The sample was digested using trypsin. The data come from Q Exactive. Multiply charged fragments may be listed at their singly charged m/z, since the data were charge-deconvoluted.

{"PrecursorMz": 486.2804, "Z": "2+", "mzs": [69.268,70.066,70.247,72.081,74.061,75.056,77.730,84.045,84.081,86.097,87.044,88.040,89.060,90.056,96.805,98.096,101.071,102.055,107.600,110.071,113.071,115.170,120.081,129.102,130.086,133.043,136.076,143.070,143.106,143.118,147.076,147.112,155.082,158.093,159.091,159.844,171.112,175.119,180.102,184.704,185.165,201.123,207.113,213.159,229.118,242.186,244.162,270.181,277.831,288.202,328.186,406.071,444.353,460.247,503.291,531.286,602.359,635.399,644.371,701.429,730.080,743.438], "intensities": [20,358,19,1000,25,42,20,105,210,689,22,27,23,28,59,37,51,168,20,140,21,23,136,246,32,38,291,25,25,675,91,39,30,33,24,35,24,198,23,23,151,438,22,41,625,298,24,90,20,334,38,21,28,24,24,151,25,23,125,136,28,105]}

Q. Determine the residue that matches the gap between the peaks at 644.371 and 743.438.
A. A difference of 99.067 is observed; it matches valine (V), residue mass 99.068.

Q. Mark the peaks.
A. {"y1 +R": 175.119, "y2 +L": 288.202, "y4 +GD": 460.247, "y5 +A": 531.286, "y6 +L": 644.371, "y7 +V": 743.438, "b2 +VE": 229.118, "b3 +V": 328.186, "y1-NH3": 158.093, "a2": 201.123, "internal-VL-CO": 185.165, "internal-VL": 213.159, "imm V": 72.081, "imm E-H2O": 84.045, "imm L/I": 86.097, "imm D": 88.040, "imm E": 102.055}

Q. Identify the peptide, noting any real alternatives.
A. VEVLAGDLR (confident)

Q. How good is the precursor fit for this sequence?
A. theoretical_mz=486.2796; error=+1.5 ppm.